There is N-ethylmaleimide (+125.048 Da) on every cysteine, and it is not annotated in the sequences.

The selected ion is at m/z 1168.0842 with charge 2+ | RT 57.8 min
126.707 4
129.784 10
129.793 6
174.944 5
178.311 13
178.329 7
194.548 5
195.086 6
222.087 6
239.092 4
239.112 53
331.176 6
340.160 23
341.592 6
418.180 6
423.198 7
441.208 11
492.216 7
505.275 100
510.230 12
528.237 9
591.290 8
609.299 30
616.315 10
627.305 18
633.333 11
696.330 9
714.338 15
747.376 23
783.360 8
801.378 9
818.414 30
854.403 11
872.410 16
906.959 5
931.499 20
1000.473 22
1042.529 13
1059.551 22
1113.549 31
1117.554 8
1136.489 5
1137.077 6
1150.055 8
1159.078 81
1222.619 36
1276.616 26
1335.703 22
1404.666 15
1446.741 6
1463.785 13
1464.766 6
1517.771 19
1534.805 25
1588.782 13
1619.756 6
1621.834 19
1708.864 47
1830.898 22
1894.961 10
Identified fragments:
y5: 505.275
y6 +Q: 633.333
y7 +N: 747.376
y8 +A: 818.414
y9 +L: 931.499
y10 +Q: 1059.551
y11 +Y: 1222.619
y12 +L: 1335.703
y14 +AQ: 1534.805
y15 +S: 1621.834
y16 +S: 1708.864
y18 +SV: 1894.961
y21++ +HTT: 1117.554
b2 +TH: 239.112
b3 +T: 340.160
b4 +T: 441.208
b5 +S: 528.237
b6 +V: 627.305
b7 +S: 714.338
b8 +S: 801.378
b9 +A: 872.410
b10 +Q: 1000.473
b11 +L: 1113.549
b12 +Y: 1276.616
b13 +Q: 1404.666
b14 +L: 1517.771
b15 +A: 1588.782
b17 +NQ: 1830.898
y6-NH3: 616.315
y10-NH3: 1042.529
y13-NH3: 1446.741
b4-H2O: 423.198
b5-H2O: 510.230
b6-H2O: 609.299
b7-H2O: 696.330
b8-H2O: 783.360
b9-H2O: 854.403
p-H2O++: 1159.078
Rank 1: THTTSVSSAQLYQLANQPGGFK (confidence 99%)
PTMs: none | Precursor error: -2.8 ppm | Bond coverage: 17 of 21 | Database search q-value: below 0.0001

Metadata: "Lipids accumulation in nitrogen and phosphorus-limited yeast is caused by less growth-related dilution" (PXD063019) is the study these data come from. Species listed for the study: Yarrowia lipolytica and Rhodotorula toruloides. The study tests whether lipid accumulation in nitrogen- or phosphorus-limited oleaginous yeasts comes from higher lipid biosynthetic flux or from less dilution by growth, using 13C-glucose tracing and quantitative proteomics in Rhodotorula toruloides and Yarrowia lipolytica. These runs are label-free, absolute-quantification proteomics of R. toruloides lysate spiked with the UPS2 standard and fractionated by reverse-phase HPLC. Experimental condition: strain: IFO0880; material: cells; method: label-free data-dependent acquisition, Orbitrap Fusion Lumos. Protein digestion was performed with trypsin. Fragmentation type: HCD.